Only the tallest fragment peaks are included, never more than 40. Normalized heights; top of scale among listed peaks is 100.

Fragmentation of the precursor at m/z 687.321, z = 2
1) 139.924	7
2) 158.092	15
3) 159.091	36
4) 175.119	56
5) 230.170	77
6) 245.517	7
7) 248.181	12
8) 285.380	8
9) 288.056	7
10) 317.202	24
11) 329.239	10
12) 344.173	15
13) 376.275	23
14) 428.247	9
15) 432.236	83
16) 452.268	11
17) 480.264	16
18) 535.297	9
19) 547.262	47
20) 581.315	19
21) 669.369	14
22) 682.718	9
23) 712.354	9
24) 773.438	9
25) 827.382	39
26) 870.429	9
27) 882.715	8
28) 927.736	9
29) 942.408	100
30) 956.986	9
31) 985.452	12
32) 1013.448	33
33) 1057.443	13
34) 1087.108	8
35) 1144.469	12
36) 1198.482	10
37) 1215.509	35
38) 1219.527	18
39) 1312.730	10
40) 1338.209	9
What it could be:
1) (+229.16)-SYTMDDAWR (confidence 99%)
Modified residues: a TMT 6/10/11-plex tag on the N-terminus
Calculated mass: 1372.6284 Da
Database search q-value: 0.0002
Protein's organism: Canis lupus
Neutral mass: 1372.627 Da
Annotated peaks:
  942.41 b6+
  432.24 y3+
  230.17 tag ion
  175.12 y1+
  547.26 y4+
  827.38 b5+
  159.09 imm(W)
  1013.45 b7+
  317.20 b1+
  581.32 b3+
  480.26 b2+
  158.09 y1-NH3+
  344.17 y2-NH3+
  1057.44 y8+
  985.45 a7+
  452.27 a2+
  712.35 b4+

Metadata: The sample originates from Canis lupus familiaris. Experimental condition: strain: MDCK-II. Proteolysis: trypsin. Acquired on Orbitrap Fusion Lumos.